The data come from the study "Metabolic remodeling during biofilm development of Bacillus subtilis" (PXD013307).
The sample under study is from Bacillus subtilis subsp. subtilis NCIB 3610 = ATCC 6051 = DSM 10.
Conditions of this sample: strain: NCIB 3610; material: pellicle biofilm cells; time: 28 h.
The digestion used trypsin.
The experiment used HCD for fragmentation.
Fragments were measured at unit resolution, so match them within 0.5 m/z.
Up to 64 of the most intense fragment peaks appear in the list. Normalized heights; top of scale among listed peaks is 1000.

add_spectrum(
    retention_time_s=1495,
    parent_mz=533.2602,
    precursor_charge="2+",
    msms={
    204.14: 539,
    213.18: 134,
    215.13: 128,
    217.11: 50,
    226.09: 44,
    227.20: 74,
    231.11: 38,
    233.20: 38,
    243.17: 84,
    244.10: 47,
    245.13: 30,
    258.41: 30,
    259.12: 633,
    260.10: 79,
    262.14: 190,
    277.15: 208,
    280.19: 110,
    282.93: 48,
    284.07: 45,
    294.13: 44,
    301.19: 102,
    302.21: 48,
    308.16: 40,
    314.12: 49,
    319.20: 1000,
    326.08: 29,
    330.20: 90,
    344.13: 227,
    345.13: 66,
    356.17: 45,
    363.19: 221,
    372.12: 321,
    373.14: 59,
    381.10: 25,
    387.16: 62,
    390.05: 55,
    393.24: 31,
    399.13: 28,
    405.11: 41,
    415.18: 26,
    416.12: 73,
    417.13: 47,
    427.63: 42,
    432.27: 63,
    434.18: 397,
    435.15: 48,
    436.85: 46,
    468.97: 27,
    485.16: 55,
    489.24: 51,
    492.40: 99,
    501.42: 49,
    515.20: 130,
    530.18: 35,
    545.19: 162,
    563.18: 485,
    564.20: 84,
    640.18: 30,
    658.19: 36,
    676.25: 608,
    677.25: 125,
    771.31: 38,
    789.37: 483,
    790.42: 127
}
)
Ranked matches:
1) EM[Oxidation]ILEATDK | almost certain
PTMs: oxidation on M2 | Explained intensity: 51%
Peak identities:
| m/z | ion |
|---|---|
| 262.14 | y_2 |
| 363.19 | y_3 |
| 434.18 | y_4 |
| 563.18 | y_5 |
| 676.25 | y_6 |
| 789.37 | y_7 |
| 277.15 | b_2 |
| 390.05 | b_3 |
| 416.12 | y_4-H2O |
| 545.19 | y_5-H2O |
| 771.31 | y_7-H2O |
| 259.12 | b_2-H2O |
| 372.12 | b_3-H2O |
| 485.16 | b_4-H2O |
| 435.15 | y_4 iso1 |
| 564.20 | y_5 iso1 |
| 677.25 | y_6 iso1 |
| 790.42 | y_7 iso1 |